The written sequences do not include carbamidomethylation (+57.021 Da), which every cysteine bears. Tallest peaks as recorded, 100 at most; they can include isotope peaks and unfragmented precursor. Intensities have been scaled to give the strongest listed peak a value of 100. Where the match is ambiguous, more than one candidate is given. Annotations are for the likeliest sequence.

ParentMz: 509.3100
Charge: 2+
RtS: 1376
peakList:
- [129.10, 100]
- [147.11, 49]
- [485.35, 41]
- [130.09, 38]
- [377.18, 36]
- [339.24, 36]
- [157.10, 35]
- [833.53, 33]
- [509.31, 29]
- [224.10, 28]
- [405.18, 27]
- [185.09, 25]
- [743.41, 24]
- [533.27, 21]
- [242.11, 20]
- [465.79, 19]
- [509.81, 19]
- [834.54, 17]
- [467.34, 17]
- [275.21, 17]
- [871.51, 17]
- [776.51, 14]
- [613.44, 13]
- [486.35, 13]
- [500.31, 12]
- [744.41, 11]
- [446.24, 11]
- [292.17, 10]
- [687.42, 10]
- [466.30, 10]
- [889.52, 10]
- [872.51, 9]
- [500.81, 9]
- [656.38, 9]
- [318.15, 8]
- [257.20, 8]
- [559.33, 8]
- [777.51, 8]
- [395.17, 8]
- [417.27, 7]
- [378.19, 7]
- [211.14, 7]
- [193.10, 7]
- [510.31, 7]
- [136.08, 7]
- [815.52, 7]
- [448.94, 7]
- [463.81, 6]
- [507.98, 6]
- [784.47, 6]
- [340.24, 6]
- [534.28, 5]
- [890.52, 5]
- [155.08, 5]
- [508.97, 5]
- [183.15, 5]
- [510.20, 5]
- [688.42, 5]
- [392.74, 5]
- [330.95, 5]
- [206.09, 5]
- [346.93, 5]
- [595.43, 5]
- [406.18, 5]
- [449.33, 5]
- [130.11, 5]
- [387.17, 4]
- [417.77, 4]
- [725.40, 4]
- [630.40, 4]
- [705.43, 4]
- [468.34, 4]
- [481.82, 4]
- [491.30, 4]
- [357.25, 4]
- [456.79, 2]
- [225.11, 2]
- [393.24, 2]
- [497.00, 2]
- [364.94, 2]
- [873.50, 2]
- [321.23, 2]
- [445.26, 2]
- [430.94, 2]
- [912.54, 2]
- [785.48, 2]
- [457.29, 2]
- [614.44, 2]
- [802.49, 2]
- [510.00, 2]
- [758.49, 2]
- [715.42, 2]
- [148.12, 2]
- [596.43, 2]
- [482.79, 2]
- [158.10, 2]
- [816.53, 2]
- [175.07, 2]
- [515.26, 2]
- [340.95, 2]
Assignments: 147.11 -> y1 | 275.21 -> y2 | 485.35 -> y4 | 613.44 -> y5 | 776.51 -> y6 | 833.53 -> y7 | 417.27 -> y7++ | 465.79 -> y8++ | 185.09 -> b2 | 242.11 -> b3 | 405.18 -> b4 | 533.27 -> b5 | 743.41 -> b7 | 871.51 -> b8 | 129.10 -> y1-H2O | 130.09 -> y1-NH3 | 257.20 -> y2-H2O | 467.34 -> y4-H2O | 224.10 -> b3-H2O | 387.17 -> b4-H2O | 515.26 -> b5-H2O | 725.40 -> b7-H2O | 157.10 -> a2 | 377.18 -> a4 | 715.42 -> a7 | 500.31 -> precursor-H2O++ | 509.31 -> precursor++ | 155.08 -> int PG | 183.15 -> int PI-CO | 211.14 -> int PI | 292.17 -> int YK | 318.15 -> int PGY | 339.24 -> int KPI | 446.24 -> int PGYK | 656.38 -> int PGYKPI | 136.08 -> immonium Y | 130.11 -> y1-H2O isotope | 148.12 -> y1 isotope | 158.10 -> a2 isotope | 225.11 -> b3-H2O isotope | 340.24 -> int KPI isotope | 378.19 -> a4 isotope | 406.18 -> b4 isotope | 417.77 -> y7++ isotope | 466.30 -> y8++ isotope | 468.34 -> y4-H2O isotope | 486.35 -> y4 isotope | 500.81 -> precursor-H2O++ isotope | 509.81 -> precursor++ isotope | 510.31 -> precursor++ 2nd isotope | 534.28 -> b5 isotope | 614.44 -> y5 isotope | 744.41 -> b7 isotope | 777.51 -> y6 isotope | 834.54 -> y7 isotope | 872.51 -> b8 isotope
Sequences that fit:
1) SPGYKPIKK [0.99]
Protein match: Cilia- and flagella-associated protein 52 (CFAP52, Q8N1V2)
Position in protein: 278-286
Organism: Homo sapiens
Neutral mass: 1016.605 Da
Order not fixed by the main ion series: P6-I7

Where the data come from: The material is from Homo sapiens. The proteins underwent trypsin digestion. Peptides were fragmented with HCD.